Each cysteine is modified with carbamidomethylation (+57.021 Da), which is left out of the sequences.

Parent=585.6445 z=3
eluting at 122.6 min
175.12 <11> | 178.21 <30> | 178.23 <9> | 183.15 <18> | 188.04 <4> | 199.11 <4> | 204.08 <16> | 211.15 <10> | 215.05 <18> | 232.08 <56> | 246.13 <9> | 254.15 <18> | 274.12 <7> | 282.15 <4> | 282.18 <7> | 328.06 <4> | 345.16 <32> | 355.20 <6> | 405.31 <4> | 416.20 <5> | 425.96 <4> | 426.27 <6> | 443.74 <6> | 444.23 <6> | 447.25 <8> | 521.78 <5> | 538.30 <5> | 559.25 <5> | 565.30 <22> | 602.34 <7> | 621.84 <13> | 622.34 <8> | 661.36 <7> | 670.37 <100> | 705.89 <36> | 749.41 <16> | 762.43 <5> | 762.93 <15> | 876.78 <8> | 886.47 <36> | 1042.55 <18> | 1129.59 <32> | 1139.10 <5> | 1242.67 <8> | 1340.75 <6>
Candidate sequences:
1) ACLAPLSGVHFQLWR (99%)
Precursor error: +1.7 ppm
Termini: one end was not made by the enzyme
Order not fixed by the main ion series: A1-C2, G8-V9, Q12-W14
Fragment ions: 670.37 (y11++); 232.08 (b2); 705.89 (y12++); 886.47 (y6); 1129.59 (y9); 345.16 (b3); 565.30 (y9++); 183.15 (int. PL-CO); 1042.55 (y8); 749.41 (y5); 204.08 (a2); 621.84 (y10++); 175.12 (y1); 211.15 (int. PL); 246.13 (int. CL-CO); 1242.67 (y10); 602.34 (y4); 661.36 (y11-H2O++); 274.12 (int. CL); 282.18 (int. LAP); 355.20 (int. PLSG); 443.74 (y6++); 521.78 (y8++); 762.43 (y13++); 416.20 (b4)

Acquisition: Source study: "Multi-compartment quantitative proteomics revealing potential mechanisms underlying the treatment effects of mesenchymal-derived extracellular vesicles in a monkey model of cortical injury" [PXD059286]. Material from Macaca mulatta was analysed. The sample: material: depleted plasma; health: cortical injury of primary motor cortex; time: 14 days after injury (before second infusion). The protein sample was treated with trypsin for digestion. Mass spectrometer: Orbitrap Fusion Lumos. Fragmentation method: HCD.